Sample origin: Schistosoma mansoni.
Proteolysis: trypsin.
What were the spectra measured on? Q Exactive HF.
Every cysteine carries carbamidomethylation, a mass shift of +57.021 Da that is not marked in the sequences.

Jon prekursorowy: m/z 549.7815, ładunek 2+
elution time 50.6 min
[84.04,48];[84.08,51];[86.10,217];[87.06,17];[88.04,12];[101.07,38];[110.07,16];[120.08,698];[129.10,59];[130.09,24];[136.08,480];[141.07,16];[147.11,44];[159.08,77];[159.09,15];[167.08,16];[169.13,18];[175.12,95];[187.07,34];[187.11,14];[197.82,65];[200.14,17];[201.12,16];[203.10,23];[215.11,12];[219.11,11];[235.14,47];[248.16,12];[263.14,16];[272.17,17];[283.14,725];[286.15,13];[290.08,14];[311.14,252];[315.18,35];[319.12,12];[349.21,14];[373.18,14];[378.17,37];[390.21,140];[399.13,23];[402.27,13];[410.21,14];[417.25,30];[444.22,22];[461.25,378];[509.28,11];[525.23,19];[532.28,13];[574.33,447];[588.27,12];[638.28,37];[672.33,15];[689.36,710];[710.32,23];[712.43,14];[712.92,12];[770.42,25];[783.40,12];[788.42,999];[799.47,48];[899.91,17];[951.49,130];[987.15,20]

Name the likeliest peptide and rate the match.
FYVDIAGTGR
Estimated probability: 99%

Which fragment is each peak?
175.12 -> y1, 390.21 -> y4, 461.25 -> y5, 574.33 -> y6, 689.36 -> y7, 788.42 -> y8, 951.49 -> y9, 311.14 -> b2, 410.21 -> b3, 525.23 -> b4, 215.11 -> y2-NH3, 315.18 -> y3-H2O, 373.18 -> y4-NH3, 444.22 -> y5-NH3, 672.33 -> y7-NH3, 770.42 -> y8-H2O, 283.14 -> a2, 141.07 -> int GT-H2O, 159.08 -> int GT, 235.14 -> int YV-CO, 263.14 -> int YV, 378.17 -> int YVD, 86.10 -> immonium L/I, 88.04 -> immonium D, 120.08 -> immonium F, 136.08 -> immonium Y

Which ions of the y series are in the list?
y1, y4, y5, y6, y7, y8 and y9.

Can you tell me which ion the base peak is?
Ion: y8. m/z: 788.42. Corresponds to the last 8 residues (VDIAGTGR), charge 1+.